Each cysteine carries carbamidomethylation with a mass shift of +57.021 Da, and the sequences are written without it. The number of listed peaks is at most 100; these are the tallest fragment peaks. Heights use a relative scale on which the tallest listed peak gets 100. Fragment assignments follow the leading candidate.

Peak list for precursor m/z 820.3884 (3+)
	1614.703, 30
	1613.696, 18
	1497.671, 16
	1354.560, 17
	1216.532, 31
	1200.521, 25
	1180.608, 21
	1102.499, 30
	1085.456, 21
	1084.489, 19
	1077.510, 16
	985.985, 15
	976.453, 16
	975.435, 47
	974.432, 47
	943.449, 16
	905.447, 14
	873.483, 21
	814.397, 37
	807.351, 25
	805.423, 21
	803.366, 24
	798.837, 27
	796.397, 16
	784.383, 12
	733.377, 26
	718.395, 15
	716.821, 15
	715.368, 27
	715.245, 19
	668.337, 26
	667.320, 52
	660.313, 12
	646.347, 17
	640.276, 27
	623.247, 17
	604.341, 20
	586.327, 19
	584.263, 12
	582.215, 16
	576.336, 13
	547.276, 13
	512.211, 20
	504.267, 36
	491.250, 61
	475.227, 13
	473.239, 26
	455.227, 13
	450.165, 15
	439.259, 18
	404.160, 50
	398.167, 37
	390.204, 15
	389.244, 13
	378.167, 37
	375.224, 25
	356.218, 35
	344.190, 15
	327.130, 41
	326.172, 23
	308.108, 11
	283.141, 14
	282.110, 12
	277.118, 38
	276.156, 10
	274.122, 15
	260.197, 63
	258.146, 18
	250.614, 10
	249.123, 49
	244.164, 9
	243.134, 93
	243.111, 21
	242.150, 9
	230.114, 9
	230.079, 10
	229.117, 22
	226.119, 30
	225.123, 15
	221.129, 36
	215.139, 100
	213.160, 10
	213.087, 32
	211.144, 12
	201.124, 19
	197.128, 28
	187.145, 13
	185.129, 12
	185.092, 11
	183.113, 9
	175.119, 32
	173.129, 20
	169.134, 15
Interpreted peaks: 215.139 = a2 | 225.123 = b2-H2O | 243.134 = b2 | 260.197 = y2 | 326.172 = internal-LPD | 327.130 = internal-PDN | 356.218 = b3 | 375.224 = y3 | 378.167 = internal-TFE | 390.204 = internal-FEL | 398.167 = internal-PDNA | 439.259 = b4-H2O | 491.250 = internal-ELTF | 504.267 = y4 | 512.211 = internal-PDNAN | 576.336 = a5 | 586.327 = b5-H2O | 604.341 = b5 | 715.368 = b6-H2O | 733.377 = b6 | 796.397 = y6-H2O | 798.837 = y13-NH3(2+) | 807.351 = y13(2+) | 814.397 = y6 | 974.432 = y7 | 975.435 = y7+i | 1084.489 = y8-H2O | 1085.456 = y8-NH3 | 1102.499 = y8 | 1216.532 = y9 | 1613.696 = y13 | 1614.703 = y13+i
Leading candidate: IELTFELPDNANQCFYEDLK 99%
Modified residues: only the fixed ones | Chemical formula: C110H163N25O37S | Calculated monoisotopic mass: 2458.1362 Da | Mass error: +2.9 ppm | Matched intensity: 48% | Precursor neutral mass: 2458.143 Da | Order taken from the database: I1-E2, T4-F5, P8-A11, F15-Y16, L19-K20

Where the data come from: Proteins were proteolysed with trypsin. Method used for fragmentation: HCD.